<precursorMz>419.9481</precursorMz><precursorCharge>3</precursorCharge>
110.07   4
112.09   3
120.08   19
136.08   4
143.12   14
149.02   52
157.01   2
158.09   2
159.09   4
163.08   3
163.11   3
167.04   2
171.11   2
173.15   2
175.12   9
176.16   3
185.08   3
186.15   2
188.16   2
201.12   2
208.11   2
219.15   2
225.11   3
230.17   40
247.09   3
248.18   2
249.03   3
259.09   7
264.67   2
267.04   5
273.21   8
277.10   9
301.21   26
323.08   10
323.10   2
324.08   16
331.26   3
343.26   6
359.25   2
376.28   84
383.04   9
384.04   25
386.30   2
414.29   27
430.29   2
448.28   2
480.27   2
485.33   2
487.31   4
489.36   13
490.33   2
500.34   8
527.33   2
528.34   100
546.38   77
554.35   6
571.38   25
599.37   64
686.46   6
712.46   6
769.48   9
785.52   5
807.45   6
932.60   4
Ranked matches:
1. [TMT6plex]-ALNALGIK[TMT6plex] | secure, 99%
PTMs: a TMT 6/10/11-plex tag on the N-terminus and a TMT 6/10/11-plex tag on K8 | Share of listed intensity explained: 65% | Source protein: Small ribosomal subunit protein uS11 (rpsK, Q0K643) | Measured neutral mass: 1256.822 Da | Order not shown by the fragments: none
Peaks accounted for: 528.34 [b3]; 376.28 [y1]; 546.38 [y3]; 599.37 [b4]; 230.17 [whole tag]; 414.29 [b2]; 301.21 [b1]; 571.38 [a4]; 143.12 [internal LG-CO]; 489.36 [y2]; 769.48 [b6]; 500.34 [a3]; 273.21 [a1]; 712.46 [b5]; 386.30 [a2]; 359.25 [y1-NH3]; 171.11 [internal LG]

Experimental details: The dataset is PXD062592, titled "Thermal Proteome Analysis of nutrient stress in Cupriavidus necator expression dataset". Organism of origin: Cupriavidus necator H16. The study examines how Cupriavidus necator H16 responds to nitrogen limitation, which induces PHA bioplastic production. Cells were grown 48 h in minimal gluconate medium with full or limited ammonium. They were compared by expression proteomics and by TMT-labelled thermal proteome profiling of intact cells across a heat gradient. Sample details: strain: H16; material: cells. The digesting enzyme was trypsin. The spectra were recorded on Q Exactive. Note that fragments of known charge are reported as if singly charged.